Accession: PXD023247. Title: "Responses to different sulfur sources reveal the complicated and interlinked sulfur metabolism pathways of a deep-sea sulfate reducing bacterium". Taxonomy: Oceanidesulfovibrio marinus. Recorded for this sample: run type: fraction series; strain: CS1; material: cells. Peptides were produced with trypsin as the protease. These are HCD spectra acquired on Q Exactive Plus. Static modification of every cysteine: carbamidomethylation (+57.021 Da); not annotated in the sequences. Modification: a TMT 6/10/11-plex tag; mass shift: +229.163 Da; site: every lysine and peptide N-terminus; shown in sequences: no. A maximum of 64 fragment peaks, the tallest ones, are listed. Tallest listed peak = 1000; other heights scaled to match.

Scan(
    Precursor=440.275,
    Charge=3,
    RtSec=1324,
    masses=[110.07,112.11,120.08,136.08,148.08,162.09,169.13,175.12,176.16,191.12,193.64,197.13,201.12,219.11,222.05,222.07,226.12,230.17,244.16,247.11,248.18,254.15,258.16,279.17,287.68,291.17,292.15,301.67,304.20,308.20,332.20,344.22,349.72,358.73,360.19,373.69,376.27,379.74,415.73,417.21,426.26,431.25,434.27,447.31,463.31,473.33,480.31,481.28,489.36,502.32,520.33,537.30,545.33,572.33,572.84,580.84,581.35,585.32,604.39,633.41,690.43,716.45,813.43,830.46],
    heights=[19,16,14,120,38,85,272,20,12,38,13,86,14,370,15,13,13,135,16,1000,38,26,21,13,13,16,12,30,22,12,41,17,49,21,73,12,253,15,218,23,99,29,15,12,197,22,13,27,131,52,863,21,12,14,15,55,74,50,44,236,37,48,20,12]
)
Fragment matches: 376.27 [y1 +K], 489.36 [y2 +L], 604.39 [y3 +D], 193.64 [b1^2+ +R], 258.16 [b2^2+ +E], 301.67 [b3^2+ +S], 830.46 [b5 +LD], 415.73 [b5^2+], 585.32 [b3-NH3], 813.43 [b5-NH3], 434.27 [prec-H2O^3+], 230.17 [whole tag]
Peptide candidates:
- RESLDLK [confident, 99%]
Modified residues: only the fixed ones | Formula: C52[13C]8H105N13[15N]2O17 | Monoisotopic mass: 1317.8022 Da | Bonds covered: 6 of 6 | Measured neutral mass: 1317.803 Da | Order not fixed by the main ion series: none